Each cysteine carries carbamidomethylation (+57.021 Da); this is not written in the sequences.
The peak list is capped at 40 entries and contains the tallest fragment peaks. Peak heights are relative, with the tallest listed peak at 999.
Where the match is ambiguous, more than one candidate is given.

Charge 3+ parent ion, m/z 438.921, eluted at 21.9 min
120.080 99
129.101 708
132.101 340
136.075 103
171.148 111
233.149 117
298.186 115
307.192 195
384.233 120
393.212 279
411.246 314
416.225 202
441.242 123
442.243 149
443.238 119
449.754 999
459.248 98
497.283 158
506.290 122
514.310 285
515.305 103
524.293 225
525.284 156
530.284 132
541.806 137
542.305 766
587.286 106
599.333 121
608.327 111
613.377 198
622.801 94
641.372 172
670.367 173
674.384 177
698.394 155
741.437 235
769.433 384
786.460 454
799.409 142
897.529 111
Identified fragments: {"132.101": "y1", "233.149": "y2", "674.384": "y7", "384.233": "b3", "542.305": "b5", "641.372": "b6", "698.394": "b7", "769.433": "b8", "897.529": "b9", "506.290": "b10++", "541.806": "b11++", "599.333": "y12-H2O++", "524.293": "b5-H2O", "525.284": "b5-NH3", "497.283": "b10-H2O++", "514.310": "a5", "613.377": "a6", "741.437": "a8", "443.238": "internal-QRAS"}
First choice: VQRASVGAKNATL
Match confidence: 99%
PTMs: none
Elemental formula: C55H99N19O18
Share of listed intensity explained: 46%
Backbone bonds with an ion: 9 of 12
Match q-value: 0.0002
Residues the ladder does not order: V1-R3, A4-S5

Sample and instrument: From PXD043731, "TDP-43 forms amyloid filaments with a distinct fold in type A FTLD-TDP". Sample: Homo sapiens. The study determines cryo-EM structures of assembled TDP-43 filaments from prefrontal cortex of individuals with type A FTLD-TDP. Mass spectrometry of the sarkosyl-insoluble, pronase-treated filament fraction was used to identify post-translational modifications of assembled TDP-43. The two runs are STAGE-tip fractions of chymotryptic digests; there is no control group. Digestion: chymotrypsin. Precursors were fragmented using HCD; instrument: Orbitrap Eclipse.